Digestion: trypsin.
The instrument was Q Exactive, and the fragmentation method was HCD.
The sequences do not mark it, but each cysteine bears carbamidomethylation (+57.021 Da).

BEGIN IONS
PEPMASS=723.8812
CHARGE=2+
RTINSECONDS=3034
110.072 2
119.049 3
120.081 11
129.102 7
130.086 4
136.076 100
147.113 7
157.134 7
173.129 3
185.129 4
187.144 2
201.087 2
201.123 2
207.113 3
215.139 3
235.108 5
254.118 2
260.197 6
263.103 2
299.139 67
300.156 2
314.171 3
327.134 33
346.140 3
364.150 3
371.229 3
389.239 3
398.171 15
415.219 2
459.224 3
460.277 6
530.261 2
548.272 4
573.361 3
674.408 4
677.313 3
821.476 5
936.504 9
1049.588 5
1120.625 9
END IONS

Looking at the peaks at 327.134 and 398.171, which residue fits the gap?
A gap of 71.037 fits alanine (A), residue mass 71.037.

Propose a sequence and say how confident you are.
YYAIDFTLAEIK (near certain, 99%)

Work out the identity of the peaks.
y1 (147.113); y2 (260.197); y3 (389.239); y4 (460.277); y5 (573.361); y6 (674.408); y7 (821.476); y8 (936.504); y9 (1049.588); y10 (1120.625); b2 (327.134); b3 (398.171); y1-H2O (129.102); y1-NH3 (130.086); y3-H2O (371.229); a2 (299.139); AI-CO internal (157.134); AI internal (185.129); TL-CO internal (187.144); AE internal (201.087); YA-CO internal (207.113); TL internal (215.139); YA internal (235.108); DF internal (263.103); AID internal (300.156); LAE internal (314.171); DFT-H2O internal (346.140); DFT internal (364.150); TLAE internal (415.219); imm F (120.081); imm Y (136.076)